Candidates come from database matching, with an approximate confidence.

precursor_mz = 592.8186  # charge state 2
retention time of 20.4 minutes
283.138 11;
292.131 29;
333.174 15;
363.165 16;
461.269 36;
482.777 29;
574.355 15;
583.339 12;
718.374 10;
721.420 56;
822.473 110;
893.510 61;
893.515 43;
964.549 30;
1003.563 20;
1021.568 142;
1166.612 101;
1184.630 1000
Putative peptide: YGAATFIKGEK
Confidence in the match: 99%
Modified residues: none
Theoretical neutral mass: 1183.6237 Da
Share of listed intensity explained: 90%
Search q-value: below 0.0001
Protein match: Pregnancy zone protein (LOC506828, F1MJK3)
Protein's organism: Bos taurus
Neutral mass: 1183.623 Da
Order not fixed by the main ion series: G9-K11
Peak annotations: 292.131 (b3); 333.174 (y3); 363.165 (b4); 461.269 (y4); 482.777 (y9 2+); 574.355 (y5); 721.420 (y6); 822.473 (y7); 893.510 (y8); 964.549 (y9); 1003.563 (y10-H2O); 1021.568 (y10); 1184.630 (prec)

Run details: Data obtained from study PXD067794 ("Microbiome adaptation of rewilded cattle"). The sample under study is from Bos taurus. Microbial cells washed off faeces with tert-butanol/Tween buffer, bead-beaten in SDS lysis buffer, cleaned by SDS-PAGE, in-gel trypsin digestion; nano-LC-MS/MS on a timsTOF Pro. Recorded for this sample: material: feces; setting: rewilded free-ranging herd, forest and coastal foraging; extract: microbial cell protein, in-gel tryptic digest. Peptides were generated by digestion with trypsin. Run on timsTOF Pro.